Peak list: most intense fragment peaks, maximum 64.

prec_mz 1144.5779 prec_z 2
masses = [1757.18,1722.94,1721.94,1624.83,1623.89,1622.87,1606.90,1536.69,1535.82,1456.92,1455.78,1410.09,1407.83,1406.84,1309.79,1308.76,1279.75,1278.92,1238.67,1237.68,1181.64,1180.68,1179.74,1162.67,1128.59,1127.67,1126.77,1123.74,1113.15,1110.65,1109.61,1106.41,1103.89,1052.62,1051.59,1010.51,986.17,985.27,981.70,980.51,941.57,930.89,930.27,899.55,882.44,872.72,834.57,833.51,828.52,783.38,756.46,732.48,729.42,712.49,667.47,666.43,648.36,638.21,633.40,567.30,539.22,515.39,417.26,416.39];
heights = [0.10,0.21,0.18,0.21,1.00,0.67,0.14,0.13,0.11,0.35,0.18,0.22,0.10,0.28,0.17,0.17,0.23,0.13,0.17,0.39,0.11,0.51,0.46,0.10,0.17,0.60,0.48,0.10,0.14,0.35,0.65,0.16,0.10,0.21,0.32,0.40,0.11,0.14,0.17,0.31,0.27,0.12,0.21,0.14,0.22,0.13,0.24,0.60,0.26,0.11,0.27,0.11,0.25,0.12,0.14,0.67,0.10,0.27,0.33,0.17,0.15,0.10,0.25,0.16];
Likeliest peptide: AMVQHVSEQVQAFTVTDELR
Assignment confidence: 99%
Modifications: none
Elemental formula: C98H158N28O33S
Error: +6.4 ppm
Measured neutral mass: 2287.141 Da
Assignments: 417.26: y3 | 633.40: y5 | 732.48: y6 | 833.51: y7 | 980.51: y8 | 1051.59: y9 | 1179.74: y10 | 1406.84: y12 | 1535.82: y13 | 1622.87: y14 | 1721.94: y15 | 930.27: y16^2 | 567.30: b5 | 666.43: b6 | 882.44: b8 | 1010.51: b9 | 1109.61: b10 | 1237.68: b11 | 1308.76: b12 | 1455.78: b13 | 828.52: b15^2 | 515.39: y4-NH3 | 1162.67: y10-NH3 | 648.36: b6-H2O | 667.47: b6 13C | 834.57: y7 13C | 981.70: y8 13C | 1052.62: y9 13C | 1110.65: b10 13C | 1238.67: b11 13C | 1407.83: y12 13C | 1536.69: y13 13C | 1722.94: y15 13C

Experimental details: Source organism: Cutibacterium granulosum DSM 20700. Cleaved with trypsin. The measurements used Orbitrap Fusion Lumos as the mass spectrometer and CID for fragmentation. Fragments were measured at unit resolution, so match them within 0.5 m/z.